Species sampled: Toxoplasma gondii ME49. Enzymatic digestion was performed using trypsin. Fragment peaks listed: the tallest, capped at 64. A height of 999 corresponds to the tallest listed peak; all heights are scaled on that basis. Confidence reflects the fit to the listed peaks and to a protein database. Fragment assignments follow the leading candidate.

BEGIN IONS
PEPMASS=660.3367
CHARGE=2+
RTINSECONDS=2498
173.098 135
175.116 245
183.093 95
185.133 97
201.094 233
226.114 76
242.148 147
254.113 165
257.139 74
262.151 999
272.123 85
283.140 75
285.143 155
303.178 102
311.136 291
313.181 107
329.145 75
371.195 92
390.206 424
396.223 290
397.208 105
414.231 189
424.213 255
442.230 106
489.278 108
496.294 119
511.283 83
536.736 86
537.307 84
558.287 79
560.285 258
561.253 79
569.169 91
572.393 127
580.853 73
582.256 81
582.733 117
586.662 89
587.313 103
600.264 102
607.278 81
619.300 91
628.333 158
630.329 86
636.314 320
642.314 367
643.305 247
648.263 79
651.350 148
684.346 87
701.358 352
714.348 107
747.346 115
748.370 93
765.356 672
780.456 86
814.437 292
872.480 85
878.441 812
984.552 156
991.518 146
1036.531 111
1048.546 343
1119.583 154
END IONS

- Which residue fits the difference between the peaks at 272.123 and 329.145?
  They sit 57.022 apart, and that matches glycine (G) (residue mass 57.021).

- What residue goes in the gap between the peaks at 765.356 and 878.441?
  A gap of 113.085 fits leucine or isoleucine (L/I), residue mass 113.084.

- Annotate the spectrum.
  175.116 y1
242.148 internal-AGL
254.113 b3-H2O
272.123 b3
303.178 y2
311.136 b4-H2O
329.145 b4
390.206 y3
442.230 b5
489.278 y4
537.307 b6-H2O
628.333 prec-CH4SO++
636.314 y5
701.358 y6-CH4SO
747.346 y6-H2O
765.356 y6
814.437 y7-CH4SO
878.441 y7
984.552 y9-CH4SO
991.518 y8
1048.546 y9
1119.583 y10

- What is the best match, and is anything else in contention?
  EAAGLLEM(+15.99)VSQR
Probability: 99%